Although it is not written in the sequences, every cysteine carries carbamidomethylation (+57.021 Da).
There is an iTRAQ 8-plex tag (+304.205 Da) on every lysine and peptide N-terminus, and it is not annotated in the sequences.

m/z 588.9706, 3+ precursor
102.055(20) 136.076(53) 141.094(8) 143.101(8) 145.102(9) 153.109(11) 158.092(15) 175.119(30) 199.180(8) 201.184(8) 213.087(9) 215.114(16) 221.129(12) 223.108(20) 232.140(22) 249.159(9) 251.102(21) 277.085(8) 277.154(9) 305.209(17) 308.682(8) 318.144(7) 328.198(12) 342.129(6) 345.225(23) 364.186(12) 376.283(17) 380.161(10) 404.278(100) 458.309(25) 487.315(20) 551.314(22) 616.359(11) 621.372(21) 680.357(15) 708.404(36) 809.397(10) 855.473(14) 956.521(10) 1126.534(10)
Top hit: VM[+15.9949]EETFSYLLGR 90%
Theoretical neutral mass: 1763.9071 Da; Explained intensity: 85%; Bonds covered: 11 of 11; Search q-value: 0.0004; Source protein: Arginase-1 (Arg1, P07824); Protein positions: 211-222; Observed mass: 1763.890 Da
Peak identities: 102.06 Imm-E, 136.08 Imm-Y, 158.09 y_1-17, 175.12 y_1, 215.11 y_2-17, 223.11 internal SY-28, 232.14 y_2, 249.16 internal YL-28, 251.10 internal SY, 277.09 internal M[+15.9949]E, 277.15 internal YL, 305.21 whole tag, 328.20 y_3-17, 345.23 y_3, 364.19 internal SYL, 376.28 a_1, 404.28 b_1, 458.31 y_4, 487.32 b_2-64, 551.31 b_2, 616.36 b_3-64, 621.37 y_5, 680.36 b_3, 708.40 y_6, 809.40 b_4, 855.47 y_7, 956.52 y_8, 1126.53 b_7-18

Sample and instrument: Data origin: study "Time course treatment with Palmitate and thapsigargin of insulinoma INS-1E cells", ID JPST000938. Species sampled: Rattus rattus. Rat INS-1E insulinoma cells were treated with palmitate or thapsigargin over a time course (0, 4, 16, 24 h) in biological duplicate, each set labelled with iTRAQ 8-plex. The study maps the beta-cell proteome response to lipotoxicity and ER stress. Sample details: material: INS-1E insulinoma cells; strain: INS-1E. Digestion of the proteins employed trypsin. The mass spectrometer used was LTQ Orbitrap Velos, with HCD as the fragmentation method.